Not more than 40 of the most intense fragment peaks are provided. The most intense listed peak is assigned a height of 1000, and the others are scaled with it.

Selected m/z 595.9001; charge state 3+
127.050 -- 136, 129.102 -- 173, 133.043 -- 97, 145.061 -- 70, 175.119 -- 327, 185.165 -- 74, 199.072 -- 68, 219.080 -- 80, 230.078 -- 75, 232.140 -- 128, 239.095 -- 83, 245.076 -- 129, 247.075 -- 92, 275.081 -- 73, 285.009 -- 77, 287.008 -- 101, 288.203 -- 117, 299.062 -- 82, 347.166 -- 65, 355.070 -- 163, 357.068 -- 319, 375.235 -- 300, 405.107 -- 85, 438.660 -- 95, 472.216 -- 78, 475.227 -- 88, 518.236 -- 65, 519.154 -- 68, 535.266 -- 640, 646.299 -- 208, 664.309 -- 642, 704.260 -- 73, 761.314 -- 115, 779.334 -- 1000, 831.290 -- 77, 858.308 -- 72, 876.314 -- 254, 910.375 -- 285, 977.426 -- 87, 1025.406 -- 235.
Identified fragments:
m/z 133.04: imm C(cam)
m/z 145.06: a1
m/z 175.12: y1
m/z 219.08: int DM-CO
m/z 230.08: b2
m/z 245.08: int ED
m/z 247.08: int DM
m/z 275.08: int NC[Carbamidomethyl]
m/z 288.20: y2
m/z 375.24: y3
m/z 405.11: int C[Carbamidomethyl]ED
m/z 438.66: b7^2
m/z 472.22: b4
m/z 518.24: y4-NH3
m/z 519.15: int NC[Carbamidomethyl]ED
m/z 535.27: y4
m/z 646.30: y5-H2O
m/z 664.31: y5
m/z 779.33: y6
m/z 858.31: b7-H2O
m/z 876.31: b7
m/z 910.38: y7
m/z 1025.41: y8
Peptide call: [Carbamidomethyl]-DGKNC[Carbamidomethyl]EDMDEC[Carbamidomethyl]SIR (likely, 70%)
Precursor neutral mass: 1784.678 Da

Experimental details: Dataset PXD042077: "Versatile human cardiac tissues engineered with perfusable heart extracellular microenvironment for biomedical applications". The sample comes from Sus scrofa domesticus. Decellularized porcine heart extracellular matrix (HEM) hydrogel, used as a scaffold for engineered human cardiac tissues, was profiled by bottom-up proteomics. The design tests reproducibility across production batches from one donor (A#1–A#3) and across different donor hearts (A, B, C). Recorded for this sample: material: decellularized heart extracellular matrix hydrogel. enzyme=trypsin. Which instrument and fragmentation? Q Exactive HF and HCD.